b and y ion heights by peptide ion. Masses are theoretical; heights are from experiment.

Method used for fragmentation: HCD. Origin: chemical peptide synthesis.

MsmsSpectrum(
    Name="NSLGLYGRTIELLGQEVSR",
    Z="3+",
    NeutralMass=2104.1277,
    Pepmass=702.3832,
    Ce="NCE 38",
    peaks=[(175.12, 17, "y1"), (181.11, 1, "y3²⁺"), (202.08, 31, "b2"), (262.15, 8, "y2"), (309.66, 1, "y5²⁺"), (315.17, 18, "b3"), (361.22, 15, "y3"), (372.19, 7, "b4"), (431.23, 4, "b8²⁺"), (481.76, 1, "b9²⁺"), (485.27, 1, "b5"), (490.26, 10, "y4"), (602.82, 1, "b11²⁺"), (618.32, 10, "y5"), (648.34, 3, "b6"), (675.34, 73, "y6"), (700.90, 1, "y12²⁺"), (729.41, 16, "y13²⁺"), (788.43, 29, "y7"), (810.94, 36, "y14²⁺"), (861.46, 2, "b8"), (867.48, 15, "y15²⁺"), (895.99, 100, "y16²⁺"), (901.51, 19, "y8"), (922.50, 2, "b17²⁺"), (952.53, 31, "y17²⁺"), (962.51, 3, "b9"), (996.05, 4, "y18²⁺"), (1030.55, 16, "y9"), (1075.59, 2, "b10"), (1143.64, 5, "y10"), (1204.63, 13, "b11"), (1244.68, 8, "y11"), (1317.72, 4, "b12")]
)

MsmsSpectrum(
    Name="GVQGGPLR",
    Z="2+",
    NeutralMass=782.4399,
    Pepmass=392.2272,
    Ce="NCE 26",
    peaks=[(157.10, 22, "b2"), (175.12, 19, "y1"), (221.64, 11, "y4²⁺"), (250.15, 3, "y5²⁺"), (285.16, 7, "b3"), (288.20, 8, "y2"), (314.18, 12, "y6²⁺"), (342.18, 2, "b4"), (363.72, 1, "y7²⁺"), (385.26, 9, "y3"), (399.20, 1, "b5"), (442.28, 18, "y4"), (499.30, 100, "y5"), (609.34, 8, "b7"), (627.36, 61, "y6")]
)

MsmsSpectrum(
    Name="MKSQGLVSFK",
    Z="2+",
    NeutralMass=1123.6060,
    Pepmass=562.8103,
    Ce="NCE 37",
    peaks=[(147.11, 52, "y1"), (260.14, 35, "b2"), (294.18, 34, "y2"), (323.17, 2, "b6²⁺"), (347.17, 13, "b3"), (381.21, 94, "y3"), (475.23, 1, "b4"), (480.28, 39, "y4"), (497.29, 28, "y9²⁺"), (532.25, 1, "b5"), (593.37, 8, "y5"), (645.34, 4, "b6"), (650.39, 41, "y6"), (744.41, 2, "b7"), (778.45, 12, "y7"), (831.44, 3, "b8"), (865.48, 100, "y8"), (993.57, 13, "y9")]
)